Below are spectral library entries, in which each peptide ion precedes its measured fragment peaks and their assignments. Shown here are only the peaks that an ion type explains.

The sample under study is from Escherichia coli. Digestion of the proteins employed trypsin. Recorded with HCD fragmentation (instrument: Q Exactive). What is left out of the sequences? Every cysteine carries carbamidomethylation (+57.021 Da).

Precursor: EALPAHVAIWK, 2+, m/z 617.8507
<peaks>
921.5316=14 y8+
824.4782=4 y7+
771.4156=5 b8-H2O+
753.4404=7 y6+
601.3096=5 b6-H2O+
589.3458=21 int. PAHVAI
517.3135=12 y4+
476.2606=25 int. PAHVA
461.2687=18 y8++
421.2554=6 int. HVAI
405.2234=9 int. PAHV
379.2090=4 int. AHVA
377.2253=15 y6++
333.1915=16 y2+
308.1711=12 int. AHV
306.1553=12 int. PAH
237.1351=6 int. HV
201.0866=50 b2+
183.0763=17 b2-H2O+
173.0919=31 a2+
169.0970=7 int. PA
159.0914=24 immonium W
147.1126=25 y1+
141.1020=11 int. PA-CO
130.0861=24 y1-NH3+
129.1022=38 y1-H2O+
110.0713=66 immonium H
102.0550=13 a1+
86.0966=100 immonium L/I
</peaks>
How sure: confident

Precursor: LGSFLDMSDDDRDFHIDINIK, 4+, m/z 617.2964
<peaks>
1031.4872=40 y17++
974.9374=85 y16++
917.4204=49 y15++
851.9036=60 y14++
750.8724=28 y12++
715.4360=54 y6+
693.3578=27 y11++
602.3502=69 y5+
500.2848=24 y8++
487.3233=86 y4+
426.7478=27 y7++
376.1874=26 int. FLD
374.2387=67 y3+
357.2122=29 y3-NH3+
343.1606=36 int. DIN
260.1959=74 y2+
258.1447=40 b3+
240.1336=28 b3-H2O+
171.1126=100 b2+
</peaks>
How sure: confident

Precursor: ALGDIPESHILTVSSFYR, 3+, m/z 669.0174
<peaks>
1535.7789=13 y13+
1309.6907=13 y11+
1222.6538=12 y10+
1085.5972=40 y9+
972.5139=79 y8+
859.4290=43 y7+
768.3955=38 y13++
758.3835=15 y6+
677.3559=10 int. PESHIL
659.3147=26 y5+
564.2766=19 int. PESHI
451.1943=27 int. PESH
383.1910=10 int. GDIP
357.1760=24 b4+
338.1814=15 y2+
314.1336=14 int. PES
286.1395=24 int. LGD
242.1494=9 b3+
185.1283=35 b2+
175.1188=51 y1+
158.0922=11 y1-NH3+
157.1335=100 a2+
</peaks>
How sure: confident

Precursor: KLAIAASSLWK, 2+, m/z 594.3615
<peaks>
1059.6116=3 y10+
946.5349=12 y9+
875.4969=6 y8+
762.4149=12 y7+
742.4377=2 b8+
691.3763=4 y6+
620.3425=4 y5+
533.3084=3 y4+
446.2759=3 y3+
426.3050=2 b4+
398.3118=4 a4+
333.1913=17 y2+
327.2023=3 int. AIAA
316.1648=3 y2-NH3+
313.2218=4 b3+
296.1948=3 b3-NH3+
295.2125=3 b3-H2O+
285.2272=2 a3+
256.1644=3 int. AIA
242.1863=4 b2+
225.1592=3 b2-NH3+
224.1753=7 b2-H2O+
214.1907=3 a2+
159.0915=20 immonium W
147.1126=14 y1+
130.0861=11 y1-NH3+
129.1021=87 y1-H2O+
101.1074=9 a1+
86.0966=24 immonium L/I
84.0810=100 immonium K-NH3
</peaks>
How sure: confident

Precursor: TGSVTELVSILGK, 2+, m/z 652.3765
<peaks>
1058.6438=7 y10+
959.5753=49 y9+
858.5288=22 y8+
729.4861=27 y7+
616.4021=28 y6+
517.3340=42 y5+
443.2496=13 int. VTEL
430.3020=18 y4+
428.2130=7 b5-H2O+
345.1797=8 b4+
344.1815=25 int. TEL
327.1658=23 b4-H2O+
317.2177=58 y3+
317.1815=11 a4+
300.1909=10 y3-NH3+
246.1081=71 b3+
243.1331=7 int. EL
231.0970=23 int. TE
228.0975=100 b3-H2O+
218.1132=11 a3+
215.1382=8 int. EL-CO
213.1591=6 int. LV
204.1340=57 y2+
203.1024=15 int. TE-CO
201.1230=19 int. VT
187.1074=17 y2-NH3+
186.1233=12 y2-H2O+
183.1125=10 int. VT-H2O
173.1283=11 int. VT-CO
159.0764=75 b2+
147.1127=22 y1+
145.0606=5 int. GS
131.0813=26 a2+
130.0861=20 y1-NH3+
129.1021=29 y1-H2O+
102.0550=6 immonium E
</peaks>
How sure: confident